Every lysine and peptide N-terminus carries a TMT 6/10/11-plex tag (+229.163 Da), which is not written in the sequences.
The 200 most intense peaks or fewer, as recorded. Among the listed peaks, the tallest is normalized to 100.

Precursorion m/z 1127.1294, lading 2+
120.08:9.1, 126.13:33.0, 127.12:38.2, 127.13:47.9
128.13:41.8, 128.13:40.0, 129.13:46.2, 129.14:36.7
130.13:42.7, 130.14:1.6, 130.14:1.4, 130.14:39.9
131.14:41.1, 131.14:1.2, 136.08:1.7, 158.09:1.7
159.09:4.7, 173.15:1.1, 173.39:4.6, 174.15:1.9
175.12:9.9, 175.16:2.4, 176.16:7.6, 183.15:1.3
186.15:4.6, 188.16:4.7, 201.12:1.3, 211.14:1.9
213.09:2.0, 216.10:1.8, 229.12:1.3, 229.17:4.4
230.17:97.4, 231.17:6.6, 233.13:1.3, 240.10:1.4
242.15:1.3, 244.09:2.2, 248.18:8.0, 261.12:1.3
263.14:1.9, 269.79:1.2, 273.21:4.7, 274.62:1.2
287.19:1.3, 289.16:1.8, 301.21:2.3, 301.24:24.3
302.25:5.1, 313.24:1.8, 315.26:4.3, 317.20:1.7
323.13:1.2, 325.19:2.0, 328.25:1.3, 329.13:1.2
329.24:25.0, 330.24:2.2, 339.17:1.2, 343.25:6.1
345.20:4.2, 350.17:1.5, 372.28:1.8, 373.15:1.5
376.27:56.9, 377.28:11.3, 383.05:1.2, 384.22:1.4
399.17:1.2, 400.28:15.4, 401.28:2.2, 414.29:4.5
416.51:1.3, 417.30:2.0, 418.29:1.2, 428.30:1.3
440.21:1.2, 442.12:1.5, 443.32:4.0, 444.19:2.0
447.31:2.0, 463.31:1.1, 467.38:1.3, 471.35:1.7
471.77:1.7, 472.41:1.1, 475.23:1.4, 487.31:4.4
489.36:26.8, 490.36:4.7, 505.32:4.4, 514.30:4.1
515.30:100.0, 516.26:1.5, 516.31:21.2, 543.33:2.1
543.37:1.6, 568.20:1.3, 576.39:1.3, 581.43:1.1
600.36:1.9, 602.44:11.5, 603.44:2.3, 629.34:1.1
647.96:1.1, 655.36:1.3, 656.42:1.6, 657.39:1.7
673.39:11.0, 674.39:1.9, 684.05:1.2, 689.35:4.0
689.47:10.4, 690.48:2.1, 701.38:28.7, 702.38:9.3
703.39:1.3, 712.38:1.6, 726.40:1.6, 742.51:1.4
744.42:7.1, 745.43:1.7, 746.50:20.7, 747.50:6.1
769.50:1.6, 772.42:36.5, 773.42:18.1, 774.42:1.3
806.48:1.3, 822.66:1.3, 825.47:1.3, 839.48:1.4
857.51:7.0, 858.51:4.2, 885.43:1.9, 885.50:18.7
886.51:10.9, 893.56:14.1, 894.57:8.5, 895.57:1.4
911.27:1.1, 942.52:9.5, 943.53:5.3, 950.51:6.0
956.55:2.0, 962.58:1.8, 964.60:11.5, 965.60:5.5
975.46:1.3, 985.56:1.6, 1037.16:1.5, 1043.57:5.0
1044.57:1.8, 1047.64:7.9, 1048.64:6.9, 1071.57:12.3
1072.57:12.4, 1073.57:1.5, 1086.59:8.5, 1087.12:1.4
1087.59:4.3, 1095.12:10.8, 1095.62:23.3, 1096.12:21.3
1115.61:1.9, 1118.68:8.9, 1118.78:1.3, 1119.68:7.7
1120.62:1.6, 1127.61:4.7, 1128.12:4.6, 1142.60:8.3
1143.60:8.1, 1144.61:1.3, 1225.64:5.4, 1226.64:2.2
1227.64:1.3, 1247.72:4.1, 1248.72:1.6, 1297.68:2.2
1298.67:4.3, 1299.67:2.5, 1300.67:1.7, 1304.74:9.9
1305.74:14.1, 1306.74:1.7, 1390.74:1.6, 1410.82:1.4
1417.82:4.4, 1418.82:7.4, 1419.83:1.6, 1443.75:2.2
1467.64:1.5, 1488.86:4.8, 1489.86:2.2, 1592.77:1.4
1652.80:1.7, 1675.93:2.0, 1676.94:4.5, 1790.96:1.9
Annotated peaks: 515.30 b3, 230.17 cleaved tag, 376.27 y1, 127.13 reporter ion, 129.13 reporter ion, 130.13 reporter ion, 128.13 reporter ion, 131.14 reporter ion, 128.13 reporter ion, 130.14 reporter ion, 127.12 reporter ion, 129.14 reporter ion, 772.42 b5, 126.13 reporter ion, 701.38 b4, 489.36 y2, 329.24 b1, 301.24 a1, 1095.62 p-CH4SO(2+) M+1, 1096.12 p-CH4SO(2+) M+2, 516.31 b3 M+1, 746.50 y5, 885.50 b6, 773.42 b5 M+1, 400.28 b2, 893.56 y6, 1305.74 y11-CH4SO M+1, 1072.57 b8 M+1, 1071.57 b8, 602.44 y3, 964.60 y7, 377.28 y1 M+1, 673.39 a4, 886.51 b6 M+1, 1095.12 p-CH4SO(2+), 689.47 y4, 1304.74 y11-CH4SO, 942.52 b7, 702.38 b4 M+1, 120.08 imm F, 1118.68 y9-CH4SO, 894.57 y6 M+1, 1142.60 b9, 1143.60 b9 M+1, 1047.64 y8-CH4SO, 1119.68 y9-CH4SO M+1, 1418.82 y12-CH4SO M+1, 744.42 a5, 857.51 a6, 1048.64 y8-CH4SO M+1, 231.17 cleaved tag M+1, 747.50 y5 M+1, 965.60 y7 M+1, 1225.64 b10-CH4SO, 943.53 b7 M+1, 302.25 a1 M+1, 1043.57 a8, 1488.86 y13-CH4SO, 490.36 y2 M+1, 159.09 imm W, 487.31 a3, 1417.82 y12-CH4SO, 858.51 a6 M+1, 1247.72 y10-CH4SO, 603.44 y3 M+1, 1226.64 b10-CH4SO M+1, 401.28 b2 M+1, 1489.86 y13-CH4SO M+1, 1443.75 b12-CH4SO, 330.24 b1 M+1, 690.48 y4 M+1, 444.19 ADWA internal, 674.39 a4 M+1, 372.28 a2, 1044.57 a8 M+1, 471.35 y2-H2O, 745.43 a5 M+1, 1306.74 y11-CH4SO M+2, 130.14 reporter ion, 1419.83 y12-CH4SO M+2, 1248.72 y10-CH4SO M+1, 373.15 ADW internal, 1073.57 b8 M+2, 130.14 reporter ion, 895.57 y6 M+2, 201.12 SL internal, 242.15 ALG internal, 1144.61 b9 M+2, 774.42 b5 M+2, 703.39 b4 M+2, 1227.64 b10-CH4SO M+2, 131.14 reporter ion
Proposed sequence: VADWALGEAM(ox)AFGSLLK
Confidence in the match: fairly confident, 90%
Modifications: oxidation on M10 | Mass error: +7.2 ppm | Source protein: 2-oxoglutarate dehydrogenase, mitochondrial (Ogdh1, A8JNU6) | Precursor neutral mass: 2252.244 Da

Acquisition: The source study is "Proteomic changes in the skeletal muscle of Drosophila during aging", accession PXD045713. The sample material stems from Drosophila melanogaster. Recorded for this sample: run type: fraction series; strain: w1118; material: thorax (skeletal muscle), male; mixed conditions: age 1 week and 8 weeks; fraction: 11. Digestion of the proteins employed trypsin. Setup: Orbitrap Fusion, HCD.